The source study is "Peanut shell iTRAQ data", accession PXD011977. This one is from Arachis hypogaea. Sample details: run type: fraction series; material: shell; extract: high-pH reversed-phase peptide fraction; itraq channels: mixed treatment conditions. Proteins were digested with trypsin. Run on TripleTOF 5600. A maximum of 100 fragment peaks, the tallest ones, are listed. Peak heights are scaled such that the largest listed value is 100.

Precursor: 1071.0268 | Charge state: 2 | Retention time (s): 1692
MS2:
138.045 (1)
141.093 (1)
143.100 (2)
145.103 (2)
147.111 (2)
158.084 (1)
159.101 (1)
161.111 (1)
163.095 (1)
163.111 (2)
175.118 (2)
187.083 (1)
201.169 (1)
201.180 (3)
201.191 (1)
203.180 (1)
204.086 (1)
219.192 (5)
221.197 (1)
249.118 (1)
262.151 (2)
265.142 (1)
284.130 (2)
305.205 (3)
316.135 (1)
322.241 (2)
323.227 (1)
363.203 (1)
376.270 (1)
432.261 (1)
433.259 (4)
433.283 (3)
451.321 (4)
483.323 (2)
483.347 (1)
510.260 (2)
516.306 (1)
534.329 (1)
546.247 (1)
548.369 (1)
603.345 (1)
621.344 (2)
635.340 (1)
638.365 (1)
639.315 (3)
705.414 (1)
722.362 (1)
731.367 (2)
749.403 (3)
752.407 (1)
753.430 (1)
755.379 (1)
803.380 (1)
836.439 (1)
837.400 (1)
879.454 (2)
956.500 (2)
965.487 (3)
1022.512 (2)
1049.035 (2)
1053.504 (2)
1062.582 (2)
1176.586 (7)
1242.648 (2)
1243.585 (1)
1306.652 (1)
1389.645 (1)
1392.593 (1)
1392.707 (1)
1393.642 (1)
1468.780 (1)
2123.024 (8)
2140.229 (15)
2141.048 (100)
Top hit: (+304.21)-QTSQSEGYGFIEFTSR [0.90]
Molecular formula: C87[13C]7H141N24[15N]O32 | Mass error: +0.5 ppm | Cleavages seen: 13 of 15 | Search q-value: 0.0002 | Neutral mass: 2140.039 Da
Interpreted peaks: 175.118 is y1 | 262.151 is y2 | 363.203 is y3 | 510.260 is y4 | 639.315 is y5 | 752.407 is y6 | 956.500 is y8 | 1176.586 is y10 | 534.329 is b2 | 621.344 is b3 | 749.403 is b4 | 836.439 is b5 | 965.487 is b6 | 1022.512 is b7 | 1389.645 is b10 | 516.306 is b2-H2O | 603.345 is b3-H2O | 2141.048 is precursor